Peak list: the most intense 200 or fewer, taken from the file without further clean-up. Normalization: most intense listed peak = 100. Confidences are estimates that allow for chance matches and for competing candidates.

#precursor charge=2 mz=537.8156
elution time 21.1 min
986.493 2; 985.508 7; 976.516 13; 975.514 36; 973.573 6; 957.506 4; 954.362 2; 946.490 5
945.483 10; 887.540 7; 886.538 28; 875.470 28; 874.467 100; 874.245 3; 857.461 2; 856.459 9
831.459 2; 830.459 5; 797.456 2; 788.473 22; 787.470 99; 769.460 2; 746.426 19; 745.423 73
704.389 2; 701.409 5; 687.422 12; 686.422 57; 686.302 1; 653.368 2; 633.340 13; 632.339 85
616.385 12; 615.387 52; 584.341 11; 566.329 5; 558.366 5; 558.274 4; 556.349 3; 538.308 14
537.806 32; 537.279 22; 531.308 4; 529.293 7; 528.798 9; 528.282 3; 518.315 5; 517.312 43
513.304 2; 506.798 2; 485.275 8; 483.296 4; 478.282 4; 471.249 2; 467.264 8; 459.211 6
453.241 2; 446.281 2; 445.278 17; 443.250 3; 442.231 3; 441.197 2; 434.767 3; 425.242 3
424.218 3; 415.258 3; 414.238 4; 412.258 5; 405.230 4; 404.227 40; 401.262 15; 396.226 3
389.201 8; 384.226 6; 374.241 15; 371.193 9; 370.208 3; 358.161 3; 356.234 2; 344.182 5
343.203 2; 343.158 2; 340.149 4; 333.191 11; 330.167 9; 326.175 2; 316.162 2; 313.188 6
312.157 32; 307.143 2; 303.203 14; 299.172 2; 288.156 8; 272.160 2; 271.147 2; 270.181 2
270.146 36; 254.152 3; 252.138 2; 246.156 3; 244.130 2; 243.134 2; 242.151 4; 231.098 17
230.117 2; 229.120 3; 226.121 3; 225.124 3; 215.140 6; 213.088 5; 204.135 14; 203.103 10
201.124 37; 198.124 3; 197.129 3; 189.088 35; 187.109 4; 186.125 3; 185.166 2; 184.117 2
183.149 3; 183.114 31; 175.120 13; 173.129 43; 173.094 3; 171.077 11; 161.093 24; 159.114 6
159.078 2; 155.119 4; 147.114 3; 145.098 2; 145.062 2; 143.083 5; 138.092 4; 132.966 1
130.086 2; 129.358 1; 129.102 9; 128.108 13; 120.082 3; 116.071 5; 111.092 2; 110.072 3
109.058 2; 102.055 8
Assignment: TSVTAGLAAVGK - almost certain
Modified residues: none
Elemental formula: C46H83N13O16
Theoretical neutral mass: 1073.6081 Da
Matched intensity: 34%
Backbone bonds with an ion: 11 of 11
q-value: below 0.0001
Source protein: Iron-sulfur cluster-binding/ATPase domain protein (DVU_2103, Q72A94)
Stretches of unproven order: none
Assignments:
  147.114 y1
  204.135 y2
  303.203 y3
  374.241 y4
  445.278 y5
  558.366 y6
  615.387 y7
  686.422 y8
  787.470 y9
  886.538 y10
  973.573 y11
  189.088 b2
  288.156 b3
  389.201 b4
  129.102 y1-H2O
  130.086 y1-NH3
  186.125 y2-H2O
  187.109 y2-NH3
  769.460 y9-H2O
  434.767 y10-H2O++
  478.282 y11-H2O++
  171.077 b2-H2O
  270.146 b3-H2O
  371.193 b4-H2O
  442.231 b5-H2O
  161.093 a2
  242.151 int AGL
  254.152 int VTA-H2O
  272.160 int VTA
  299.172 int AAVG
  313.188 int AGLA
  271.147 b3-H2O isotope
  446.281 y5 isotope
  616.385 y7 isotope
  687.422 y8 isotope
  788.473 y9 isotope
  887.540 y10 isotope

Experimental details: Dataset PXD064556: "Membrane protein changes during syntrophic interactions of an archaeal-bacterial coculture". Organisms in this study: Nitratidesulfovibrio vulgaris str. Hildenborough and Methanococcus maripaludis S2. Recorded for this sample: material: whole cells; medium: CCMA medium, anaerobic, 37 °C; time: stationary phase. Digested with trypsin. Precursors were fragmented using HCD; instrument: Orbitrap Exploris 480.